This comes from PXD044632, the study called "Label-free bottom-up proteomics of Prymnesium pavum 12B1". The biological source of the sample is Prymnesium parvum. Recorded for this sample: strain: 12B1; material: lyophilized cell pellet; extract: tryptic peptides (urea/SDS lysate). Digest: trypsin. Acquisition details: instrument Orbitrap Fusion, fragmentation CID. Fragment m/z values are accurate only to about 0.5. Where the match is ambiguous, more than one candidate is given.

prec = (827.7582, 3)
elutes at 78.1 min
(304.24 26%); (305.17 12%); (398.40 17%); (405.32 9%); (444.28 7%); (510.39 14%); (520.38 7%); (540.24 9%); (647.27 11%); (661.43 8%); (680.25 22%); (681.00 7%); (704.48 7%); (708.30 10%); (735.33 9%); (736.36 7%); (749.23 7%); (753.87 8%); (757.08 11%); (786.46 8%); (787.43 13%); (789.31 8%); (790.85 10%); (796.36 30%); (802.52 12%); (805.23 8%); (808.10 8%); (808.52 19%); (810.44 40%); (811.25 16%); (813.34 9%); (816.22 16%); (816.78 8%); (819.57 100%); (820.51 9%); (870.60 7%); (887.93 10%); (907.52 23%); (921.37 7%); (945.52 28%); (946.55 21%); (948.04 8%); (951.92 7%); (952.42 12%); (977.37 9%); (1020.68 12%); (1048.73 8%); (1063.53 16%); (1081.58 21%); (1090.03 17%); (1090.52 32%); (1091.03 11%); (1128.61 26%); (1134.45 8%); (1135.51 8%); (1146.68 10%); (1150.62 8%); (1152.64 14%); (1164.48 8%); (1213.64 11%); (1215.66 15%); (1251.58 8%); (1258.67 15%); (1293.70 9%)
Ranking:
1. ITDLHQGIVWGTNTPLTSKDER (prob. 90%)
Calculated monoisotopic mass: 2480.2660 Da | Mass error: -5.3 ppm | Explained intensity: 21% | Cleavages seen: 9 of 21 | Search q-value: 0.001 | From protein: NAD-dependent epimerase/dehydratase domain-containing protein (AB1Y20_016626, A0AB34ID10) | Protein positions: 257-278 | Organism: Prymnesium parvum | Measured neutral mass: 2480.253 Da | Stretches of unproven order: I1-T2, D3-H5, G7-I8, W10-T12, N13-T14, P15-L16, T17-D20, E21-R22
Matched peaks: {"y2": 304.24, "b12(2+)": 661.43, "b6": 708.30, "y6": 735.33, "y14(2+)": 802.52, "b15-18(2+)": 808.52, "y16(2+)": 887.93, "y8": 945.52, "y8 isotope": 946.55, "y17(2+)": 951.92, "b9": 977.37, "b20(2+)": 1090.03, "y20(2+)": 1134.45, "b10-17": 1146.68}